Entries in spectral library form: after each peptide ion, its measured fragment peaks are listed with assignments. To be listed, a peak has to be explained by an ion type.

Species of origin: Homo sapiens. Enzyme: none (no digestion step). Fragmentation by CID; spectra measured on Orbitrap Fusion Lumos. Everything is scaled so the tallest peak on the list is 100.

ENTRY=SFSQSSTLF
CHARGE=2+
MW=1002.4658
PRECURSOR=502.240
peak,m/z,intensidad,asignación
1,166.09,48,y1
2,207.11,8,a2
3,279.17,16,y2
4,380.22,29,y3
5,432.19,8,b4-H2O
6,450.20,34,b4
7,467.25,20,y4
8,537.23,25,b5
9,554.28,42,y5
10,606.25,7,b6-H2O
11,624.26,29,b6
12,725.30,8,b7
13,820.38,57,b8-H2O
14,838.40,100,b8
Match confidence: 0.99

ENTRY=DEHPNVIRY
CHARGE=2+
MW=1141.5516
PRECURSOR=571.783
peak,m/z,intensidad,asignación
1,249.10,7,int(EH-H2O)
2,267.11,6,int(EH)
3,338.18,3,y2
4,364.12,16,b3-H2O
5,381.22,1,y6^2
6,382.14,22,b3
7,449.75,29,y7^2
8,451.27,6,y3
9,481.25,8,b8^2
10,505.26,16,y8-H2O^2
11,514.27,18,y8^2
12,664.38,2,y5
13,692.30,2,b6
14,761.43,100,y6
15,805.39,2,b7
16,898.49,1,y7
Match confidence: 0.99

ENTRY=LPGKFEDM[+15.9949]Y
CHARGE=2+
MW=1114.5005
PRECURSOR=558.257
peak,m/z,intensidad,asignación
1,265.12,2,y2-CH4SO
2,311.10,2,y2-H2O
3,329.12,7,y2
4,396.26,5,b4
5,444.14,2,y3
6,467.72,8,b8^2
7,469.72,7,y8-CH4SO^2
8,492.71,4,y8-H2O^2
9,501.71,100,y8^2
10,526.26,41,parent-CH4SO^2
11,672.37,8,b6
12,674.32,2,int(PGKFED)
13,787.40,17,b7
14,905.37,22,y7
15,934.43,8,b8
16,984.41,2,y8-H2O
17,1002.42,11,y8
Match confidence: 0.99